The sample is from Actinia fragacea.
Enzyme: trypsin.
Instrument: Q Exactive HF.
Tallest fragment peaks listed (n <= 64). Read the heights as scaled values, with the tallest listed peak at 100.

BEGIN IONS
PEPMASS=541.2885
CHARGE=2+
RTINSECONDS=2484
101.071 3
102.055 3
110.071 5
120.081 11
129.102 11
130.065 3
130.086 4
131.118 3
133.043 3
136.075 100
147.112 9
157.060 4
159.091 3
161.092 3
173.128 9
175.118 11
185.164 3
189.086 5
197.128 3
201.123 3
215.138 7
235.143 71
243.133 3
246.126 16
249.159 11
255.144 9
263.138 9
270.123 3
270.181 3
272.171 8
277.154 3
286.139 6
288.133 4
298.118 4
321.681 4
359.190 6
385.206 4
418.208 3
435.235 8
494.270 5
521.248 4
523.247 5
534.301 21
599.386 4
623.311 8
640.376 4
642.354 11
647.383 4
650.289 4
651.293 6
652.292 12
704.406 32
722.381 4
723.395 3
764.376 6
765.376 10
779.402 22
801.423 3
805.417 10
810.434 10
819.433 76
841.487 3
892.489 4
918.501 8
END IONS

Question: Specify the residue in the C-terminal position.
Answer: R, arginine.

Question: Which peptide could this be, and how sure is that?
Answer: YVDGIVYPR
P(correct): 99%

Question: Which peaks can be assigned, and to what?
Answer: imm(Y) = 136.075; y1 = 175.118; a2 = 235.143; y2-NH3 = 255.144; b2 = 263.138; internal GIV = 270.181; y2 = 272.171; internal DGI = 286.139; internal VDGI = 385.206; y3-NH3 = 418.208; y3 = 435.235; y4 = 534.301; y5 = 647.383; y6 = 704.406; y7-H2O = 801.423; y7 = 819.433; y8 = 918.501